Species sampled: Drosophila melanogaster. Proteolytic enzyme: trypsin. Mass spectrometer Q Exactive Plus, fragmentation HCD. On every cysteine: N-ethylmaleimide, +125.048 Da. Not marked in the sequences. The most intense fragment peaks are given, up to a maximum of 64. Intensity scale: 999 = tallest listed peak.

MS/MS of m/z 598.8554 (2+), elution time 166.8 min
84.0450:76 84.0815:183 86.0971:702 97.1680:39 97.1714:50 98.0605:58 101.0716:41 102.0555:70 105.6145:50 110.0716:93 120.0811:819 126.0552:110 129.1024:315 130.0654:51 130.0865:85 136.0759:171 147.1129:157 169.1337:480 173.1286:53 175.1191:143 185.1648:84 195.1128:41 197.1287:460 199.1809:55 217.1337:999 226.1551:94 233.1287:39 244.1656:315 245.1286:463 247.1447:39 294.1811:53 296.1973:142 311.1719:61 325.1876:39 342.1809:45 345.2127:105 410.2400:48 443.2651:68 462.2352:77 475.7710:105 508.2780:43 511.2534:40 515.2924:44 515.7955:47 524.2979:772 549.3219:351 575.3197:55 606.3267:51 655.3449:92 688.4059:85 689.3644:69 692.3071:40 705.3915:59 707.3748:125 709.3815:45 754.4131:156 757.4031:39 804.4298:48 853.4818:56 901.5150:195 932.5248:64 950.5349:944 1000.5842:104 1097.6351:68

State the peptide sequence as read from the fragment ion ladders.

Since the precursor at m/z 598.8554 has charge 2+, its neutral mass is 1195.696 Da.

y series, reading in from the C-terminus, initial value water plus a proton (19.018):
y1 147.1129: +128.0951 = K
y3 462.2352: +315.1223 = a gap that may be E + W (this step gives no order)
y4 575.3197: +113.0845 = L/I
y5 688.4059: +113.0862 = L/I
y7 901.5150: +213.1091 = a gap that may be G + R, or N + V (this step gives no order)
y8 1000.5842: +99.0692 = V
y9 1097.6351: +97.0509 = P
Gap from the last y ion to MH+: 99.07 = V

b series, N-terminal residue first, counted from a proton (1.007):
b2 197.1287: +196.1214 = a gap that may be P + V (this step gives no order)
b3 296.1973: +99.0686 = V
b4 410.2400: +114.0427 = N

From b 410.2400, y 688.4059 and the neutral mass: 99.06 = V

Together the steps give VPVNVLL(315.1223 Da)K, with each open stretch written as its mass. I and L are not distinguished.

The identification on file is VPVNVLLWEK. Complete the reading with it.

WE accounts for the 315.1223 gap (calc. 315.122).
The peptide's calculated mass is 1195.696 Da.

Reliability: 99%
Peaks accounted for: [(147.1129, "y1 +K"), (462.2352, "y3 +WE"), (575.3197, "y4 +L"), (688.4059, "y5 +L"), (901.5150, "y7 +NV"), (1000.5842, "y8 +V"), (1097.6351, "y9 +P"), (549.3219, "y9^2"), (197.1287, "b2 +VP"), (296.1973, "b3 +V"), (410.2400, "b4 +N"), (129.1024, "y1-18"), (130.0865, "y1-17"), (169.1337, "a2"), (311.1719, "PVN internal"), (84.0450, "imm(E-18)"), (84.0815, "imm(K-17)"), (86.0971, "imm(L/I)"), (102.0555, "imm(E)")]
Another precursor seems to contribute: FPPVVFYTPK, charge 2, m/z 597.83; its peaks: y2 244.1656, b2 245.1286, b3 342.1809, y3 345.2127, y4 508.2780, y5 655.3449, y6 754.4131, y7 853.4818, y8 950.5349